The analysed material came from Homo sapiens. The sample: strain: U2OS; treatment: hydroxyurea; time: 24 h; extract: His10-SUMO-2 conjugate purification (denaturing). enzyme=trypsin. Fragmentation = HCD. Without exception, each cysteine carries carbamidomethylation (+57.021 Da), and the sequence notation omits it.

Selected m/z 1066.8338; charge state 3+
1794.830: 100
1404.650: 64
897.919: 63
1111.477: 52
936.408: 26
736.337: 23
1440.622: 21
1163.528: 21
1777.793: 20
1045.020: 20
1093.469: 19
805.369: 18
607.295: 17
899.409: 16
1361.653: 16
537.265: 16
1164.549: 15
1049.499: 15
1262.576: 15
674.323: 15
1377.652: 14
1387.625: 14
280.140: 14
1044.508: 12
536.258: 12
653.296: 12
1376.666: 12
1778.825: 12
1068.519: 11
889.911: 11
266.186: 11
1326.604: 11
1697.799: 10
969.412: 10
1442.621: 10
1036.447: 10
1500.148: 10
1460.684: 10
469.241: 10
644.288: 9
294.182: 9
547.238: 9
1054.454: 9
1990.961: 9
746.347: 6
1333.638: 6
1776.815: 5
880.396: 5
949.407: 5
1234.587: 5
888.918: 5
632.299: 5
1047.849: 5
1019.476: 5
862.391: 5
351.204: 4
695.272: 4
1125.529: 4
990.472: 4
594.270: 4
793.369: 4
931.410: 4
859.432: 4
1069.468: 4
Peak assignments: [(1794.830, "y16+"), (1404.650, "b15+"), (897.919, "y16++"), (1111.477, "b12+"), (936.408, "y8+"), (736.337, "b7+"), (1440.622, "y12+"), (1163.528, "y10+"), (1777.793, "y16-NH3+"), (1093.469, "b12-H2O+"), (805.369, "y7+"), (607.295, "b6+"), (537.265, "y5+"), (1049.499, "y9+"), (674.323, "y6+"), (1387.625, "b15-NH3+"), (280.140, "b2+"), (1044.508, "y19++"), (536.258, "b5+"), (653.296, "b14++"), (1326.604, "y11+"), (1697.799, "y15+"), (1036.447, "b11-H2O+"), (469.241, "int PGSLN"), (644.288, "b14-H2O++"), (294.182, "int PPV"), (547.238, "b12-H2O++"), (1054.454, "b11+"), (1990.961, "y18+"), (1776.815, "y16-H2O+"), (880.396, "b9+"), (949.407, "b10-H2O+"), (888.918, "y16-H2O++"), (1019.476, "y30+++"), (862.391, "b9-H2O+"), (351.204, "y3+"), (793.369, "b8+")]
Proposed peptide: (+43.01)-VHGAQAEGSSSGPPVPGSLNYNIMMHEGFGK
Estimated confidence: 0.99
Theoretical neutral mass: 3197.4659 Da
Mass error: +4.3 ppm
Matched intensity: 73%
Bonds covered: 22 of 30
Protein match: Zinc finger protein 462 (ZNF462, Q96JM2)
Location: 130-160
Organism: Homo sapiens
Neutral mass: 3197.480 Da
Stretches of unproven order: G3-Q5, G17-L19, E27-G28, F29-K31